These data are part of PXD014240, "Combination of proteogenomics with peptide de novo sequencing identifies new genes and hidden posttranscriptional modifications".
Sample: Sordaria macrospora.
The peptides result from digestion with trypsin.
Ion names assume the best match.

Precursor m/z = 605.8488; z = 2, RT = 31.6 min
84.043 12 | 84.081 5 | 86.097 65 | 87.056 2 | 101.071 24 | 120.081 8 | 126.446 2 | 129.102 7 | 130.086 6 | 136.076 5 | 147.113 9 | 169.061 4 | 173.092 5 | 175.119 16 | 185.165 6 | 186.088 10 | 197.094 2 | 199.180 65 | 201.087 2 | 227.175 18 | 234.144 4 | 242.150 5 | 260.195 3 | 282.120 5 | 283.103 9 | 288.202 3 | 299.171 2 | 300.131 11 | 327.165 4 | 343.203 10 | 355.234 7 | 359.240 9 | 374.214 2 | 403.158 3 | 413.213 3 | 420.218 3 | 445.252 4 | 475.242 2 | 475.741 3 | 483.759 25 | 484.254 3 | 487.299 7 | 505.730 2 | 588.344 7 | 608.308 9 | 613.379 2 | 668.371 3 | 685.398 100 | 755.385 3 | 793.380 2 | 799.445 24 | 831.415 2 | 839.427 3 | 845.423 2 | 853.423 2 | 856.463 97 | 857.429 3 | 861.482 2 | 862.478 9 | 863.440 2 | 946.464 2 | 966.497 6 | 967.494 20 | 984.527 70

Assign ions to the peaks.
84.04 is Q-NH3 immonium, 86.10 is L/I immonium, 87.06 is N immonium, 101.07 is Q immonium, 175.12 is y1, 186.09 is internal QG, 199.18 is a2, 227.18 is b2, 242.15 is internal IQ, 288.20 is y2, 299.17 is internal IQG, 300.13 is internal QGN, 327.17 is internal PTQ, 343.20 is y6++, 355.23 is b3, 359.24 is y3, 413.21 is internal IQGN, 420.22 is y8-NH3++, 483.76 is y9-H2O++, 484.25 is y9-NH3++, 487.30 is y4, 588.34 is y5, 668.37 is y6-NH3, 685.40 is y6, 799.45 is y7, 856.46 is y8, 967.49 is y9-NH3, 984.53 is y9

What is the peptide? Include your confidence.
LIQGNPTQALR
Probability: 99%
Also possible: none in contention

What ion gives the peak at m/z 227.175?
Identity of m/z 227.175: b2 - the first 2 residues (LI), charge 1+.

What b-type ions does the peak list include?
b2 and b3.